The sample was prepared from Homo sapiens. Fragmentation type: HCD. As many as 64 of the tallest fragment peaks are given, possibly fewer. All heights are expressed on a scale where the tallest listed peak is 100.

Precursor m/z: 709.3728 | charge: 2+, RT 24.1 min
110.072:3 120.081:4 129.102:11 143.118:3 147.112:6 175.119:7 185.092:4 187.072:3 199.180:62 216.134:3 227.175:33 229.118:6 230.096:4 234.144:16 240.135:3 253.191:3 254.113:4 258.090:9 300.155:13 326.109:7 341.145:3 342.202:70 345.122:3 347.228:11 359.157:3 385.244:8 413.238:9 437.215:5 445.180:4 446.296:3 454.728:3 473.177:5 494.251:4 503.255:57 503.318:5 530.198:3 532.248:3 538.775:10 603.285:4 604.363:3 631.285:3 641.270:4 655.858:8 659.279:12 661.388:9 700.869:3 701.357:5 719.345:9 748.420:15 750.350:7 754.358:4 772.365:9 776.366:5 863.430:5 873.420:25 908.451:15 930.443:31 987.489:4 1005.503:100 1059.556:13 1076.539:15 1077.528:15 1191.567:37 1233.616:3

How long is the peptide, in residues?
Its length is 14 residues.

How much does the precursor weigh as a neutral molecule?
Subtract 1.00728 from the m/z and multiply the result by 2: 1416.731 Da.

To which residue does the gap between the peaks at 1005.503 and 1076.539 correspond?
The difference is 71.036, which corresponds to alanine (A), residue mass 71.037.

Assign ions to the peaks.
ion	m/z
y1-H2O	129.102
y1	147.112
DA internal	187.072
a2	199.180
y2-H2O	216.134
b2	227.175
LD internal	229.118
PC[+57.0215]-CO internal	230.096
y2	234.144
PC[+57.0215] internal	258.090
LDA internal	300.155
b3	342.202
PC[+57.0215]S internal	345.122
y3	347.228
a4	385.244
b4	413.238
y4	446.296
y9++	454.728
y10-H2O++	494.251
y10++	503.255
y5	503.318
y11++	538.775
y6	604.363
y7	661.388
y8	748.420
y9	908.451
y10-H2O	987.489
y10	1005.503
y11	1076.539
y12	1191.567

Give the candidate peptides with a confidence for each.
1. LLDAPC[+57.0215]SGTGVISK, probability 99%

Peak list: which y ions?
y1, y2, y3, y4, y5, y6, y7, y8, y9, y10, y11 and y12.

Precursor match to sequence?
Error in ppm: +2.0 (calculated m/z 709.3714).

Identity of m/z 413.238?
The identity of the m/z 413.238 peak is b4: the first 4 residues (LLDA), charge 1+.